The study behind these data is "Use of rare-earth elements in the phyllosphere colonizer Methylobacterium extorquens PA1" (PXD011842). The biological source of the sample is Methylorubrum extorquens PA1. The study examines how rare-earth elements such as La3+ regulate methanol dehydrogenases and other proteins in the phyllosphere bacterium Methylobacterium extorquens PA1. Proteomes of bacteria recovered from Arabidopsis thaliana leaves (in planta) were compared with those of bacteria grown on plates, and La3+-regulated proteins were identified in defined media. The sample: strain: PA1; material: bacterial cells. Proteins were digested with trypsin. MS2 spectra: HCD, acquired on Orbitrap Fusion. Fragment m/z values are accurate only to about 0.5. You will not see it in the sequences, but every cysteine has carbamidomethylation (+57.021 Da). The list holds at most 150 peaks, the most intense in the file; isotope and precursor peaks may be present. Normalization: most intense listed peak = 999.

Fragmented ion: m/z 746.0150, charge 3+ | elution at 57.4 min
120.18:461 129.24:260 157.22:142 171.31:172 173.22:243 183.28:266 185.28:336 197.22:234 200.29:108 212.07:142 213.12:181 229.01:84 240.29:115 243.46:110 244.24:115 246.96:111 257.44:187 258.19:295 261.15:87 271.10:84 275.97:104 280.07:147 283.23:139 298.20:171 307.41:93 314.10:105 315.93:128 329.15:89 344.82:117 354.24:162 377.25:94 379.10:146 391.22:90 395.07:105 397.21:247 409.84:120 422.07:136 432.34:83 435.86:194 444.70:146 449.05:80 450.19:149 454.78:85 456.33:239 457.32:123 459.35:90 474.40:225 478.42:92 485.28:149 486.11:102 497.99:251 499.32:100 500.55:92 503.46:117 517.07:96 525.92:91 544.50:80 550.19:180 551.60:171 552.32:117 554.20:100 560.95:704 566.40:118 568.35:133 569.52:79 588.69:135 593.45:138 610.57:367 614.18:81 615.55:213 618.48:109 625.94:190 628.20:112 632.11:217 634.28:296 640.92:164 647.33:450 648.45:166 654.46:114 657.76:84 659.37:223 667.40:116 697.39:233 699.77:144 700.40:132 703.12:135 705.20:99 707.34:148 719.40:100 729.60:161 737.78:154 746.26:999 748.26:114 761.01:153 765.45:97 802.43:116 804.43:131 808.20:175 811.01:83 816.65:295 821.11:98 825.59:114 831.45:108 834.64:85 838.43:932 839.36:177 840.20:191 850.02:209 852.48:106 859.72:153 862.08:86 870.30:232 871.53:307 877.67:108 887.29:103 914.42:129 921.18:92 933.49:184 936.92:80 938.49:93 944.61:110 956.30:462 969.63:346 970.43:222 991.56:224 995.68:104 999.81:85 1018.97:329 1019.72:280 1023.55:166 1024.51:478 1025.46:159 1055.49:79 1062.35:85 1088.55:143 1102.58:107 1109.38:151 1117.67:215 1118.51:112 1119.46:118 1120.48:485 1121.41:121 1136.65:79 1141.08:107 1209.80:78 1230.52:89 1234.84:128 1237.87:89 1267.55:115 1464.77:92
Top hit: RPADAVPYVFPDTCPACGSR (prob. 0.99)
Modifications: only the fixed ones; Molecular formula: C96H146N28O30S2; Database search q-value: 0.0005; Protein's organism: Methylorubrum extorquens; Residues whose order the peaks leave open: R1-A3, D4-V6, Y8-V9, D12-C14, P15-R20
Fragment assignments: 120.18 Imm-F; 129.24 a1; 560.95 y10++; 610.57 b6; 634.28 y11++; 647.33 y6; 648.45 y6 13C; 707.34 b7; 765.45 y13++; 852.48 b8-H2O; 956.30 y17++; 969.63 b9; 1023.55 y9; 1120.48 y10; 1121.41 y10 13C; 1267.55 y11